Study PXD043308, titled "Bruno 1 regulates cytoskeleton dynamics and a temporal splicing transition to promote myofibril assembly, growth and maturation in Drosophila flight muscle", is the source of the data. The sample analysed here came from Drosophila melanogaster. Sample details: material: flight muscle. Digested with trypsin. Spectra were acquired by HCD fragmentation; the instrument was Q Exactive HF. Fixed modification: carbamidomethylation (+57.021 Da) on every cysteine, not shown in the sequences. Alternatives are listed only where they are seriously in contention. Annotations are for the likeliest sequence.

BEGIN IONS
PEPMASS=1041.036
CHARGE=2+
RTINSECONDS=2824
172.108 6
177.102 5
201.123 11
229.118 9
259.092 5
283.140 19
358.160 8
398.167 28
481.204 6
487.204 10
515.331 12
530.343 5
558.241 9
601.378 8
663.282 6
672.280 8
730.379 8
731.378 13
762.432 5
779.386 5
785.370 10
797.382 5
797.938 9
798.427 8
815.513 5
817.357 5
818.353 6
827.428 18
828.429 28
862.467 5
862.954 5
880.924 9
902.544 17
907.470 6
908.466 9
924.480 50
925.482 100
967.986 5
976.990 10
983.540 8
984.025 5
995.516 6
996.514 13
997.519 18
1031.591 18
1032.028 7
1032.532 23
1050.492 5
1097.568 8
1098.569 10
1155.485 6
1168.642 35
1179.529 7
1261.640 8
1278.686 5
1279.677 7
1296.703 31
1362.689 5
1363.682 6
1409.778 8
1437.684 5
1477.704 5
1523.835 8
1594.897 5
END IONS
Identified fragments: y4+ 530.343 | y5+ 601.378 | y7+ 815.513 | y8+ 902.544 | y9+ 1031.591 | y10+ 1168.642 | y11+ 1296.703 | y12+ 1409.778 | y13+ 1523.835 | y14++ 797.938 | y15++ 862.467 | b2+ 229.118 | b3+ 358.160 | b4+ 487.204 | b5+ 558.241 | b6+ 672.280 | b7+ 785.370 | b9+ 1050.492 | b10+ 1179.529 | b17++ 967.986 | y11-H2O+ 1278.686 | y11-NH3+ 1279.677 | b16-H2O++ 880.924 | a2+ 201.123 | precursor-H2O++ 1032.028 | precursor-NH3++ 1032.532
Peptide: DLEEANIQHESTLANLRK, probability 0.99
PTMs: none
Formula: C87H145N27O32
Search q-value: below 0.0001
Order not shown by the fragments: D1-L2, T12-L13, N15-R17